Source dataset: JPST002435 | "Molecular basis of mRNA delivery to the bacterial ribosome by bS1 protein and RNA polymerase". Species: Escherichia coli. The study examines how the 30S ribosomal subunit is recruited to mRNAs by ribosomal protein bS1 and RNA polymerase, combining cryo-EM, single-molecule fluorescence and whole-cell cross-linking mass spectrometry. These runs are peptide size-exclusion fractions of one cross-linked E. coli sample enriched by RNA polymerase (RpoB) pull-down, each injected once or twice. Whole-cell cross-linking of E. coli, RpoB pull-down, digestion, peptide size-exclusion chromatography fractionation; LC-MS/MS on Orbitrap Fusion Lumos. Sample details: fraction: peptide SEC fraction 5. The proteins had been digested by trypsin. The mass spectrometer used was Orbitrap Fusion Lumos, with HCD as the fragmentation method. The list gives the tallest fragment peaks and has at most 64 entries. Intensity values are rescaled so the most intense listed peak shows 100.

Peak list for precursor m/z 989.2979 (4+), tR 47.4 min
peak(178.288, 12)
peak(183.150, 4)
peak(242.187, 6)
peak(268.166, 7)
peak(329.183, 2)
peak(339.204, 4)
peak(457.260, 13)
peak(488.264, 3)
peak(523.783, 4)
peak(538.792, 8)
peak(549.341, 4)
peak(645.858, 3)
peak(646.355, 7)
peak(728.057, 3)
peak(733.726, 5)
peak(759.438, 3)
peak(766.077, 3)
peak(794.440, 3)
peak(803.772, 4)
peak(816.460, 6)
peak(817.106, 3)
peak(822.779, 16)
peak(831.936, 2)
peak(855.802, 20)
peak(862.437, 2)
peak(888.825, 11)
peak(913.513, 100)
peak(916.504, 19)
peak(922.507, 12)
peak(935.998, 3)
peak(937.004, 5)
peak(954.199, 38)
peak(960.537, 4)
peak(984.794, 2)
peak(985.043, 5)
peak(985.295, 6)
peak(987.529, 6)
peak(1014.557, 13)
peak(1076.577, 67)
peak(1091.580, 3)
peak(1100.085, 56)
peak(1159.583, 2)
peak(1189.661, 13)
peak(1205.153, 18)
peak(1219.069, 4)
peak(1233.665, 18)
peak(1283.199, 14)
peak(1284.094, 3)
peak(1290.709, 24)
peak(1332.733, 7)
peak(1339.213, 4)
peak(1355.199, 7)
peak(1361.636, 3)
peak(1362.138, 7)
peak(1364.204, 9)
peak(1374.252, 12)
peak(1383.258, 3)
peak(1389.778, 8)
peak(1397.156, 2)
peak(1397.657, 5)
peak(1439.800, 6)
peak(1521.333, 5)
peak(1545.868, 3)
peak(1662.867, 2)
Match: LNTPPAPHGEGELIVHPITPQPIGVVTIYPGISADVVR [high, 90%]
Modified residues: none
Formula: C181H289N47O52
Monoisotopic mass: 3953.1415 Da
Matched intensity: 77%
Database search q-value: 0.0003
Taxon: Escherichia coli
Neutral mass: 3953.162 Da
Annotation:
int. PIG	268.166
b3	329.183
int. QPI	339.204
y9^2+	457.260
y10^2+	538.792
y12^2+	645.858
y6	646.355
b21^3+	733.726
y7	759.438
b22^3+	766.077
b23^3+	803.772
y8	816.460
b24^3+	822.779
b16^2+	831.936
b25^3+	855.802
b26^3+	888.825
y9	913.513
b27^3+	922.507
b18^2+	937.004
p-H2O^4+	984.794
p-NH3^4+	985.043
p-NH3^4+ 13C	985.295
b19^2+	987.529
b29^3+	1014.557
y10	1076.577
b21-NH3^2+	1091.580
b21^2+	1100.085
y11	1189.661
b23^2+	1205.153
b24^2+	1233.665
b25^2+	1283.199
y12	1290.709
b26^2+	1332.733
b27-H2O^2+	1374.252
b27^2+	1383.258
y13	1389.778
b28^2+	1439.800
b29^2+	1521.333
y15	1545.868
b16	1662.867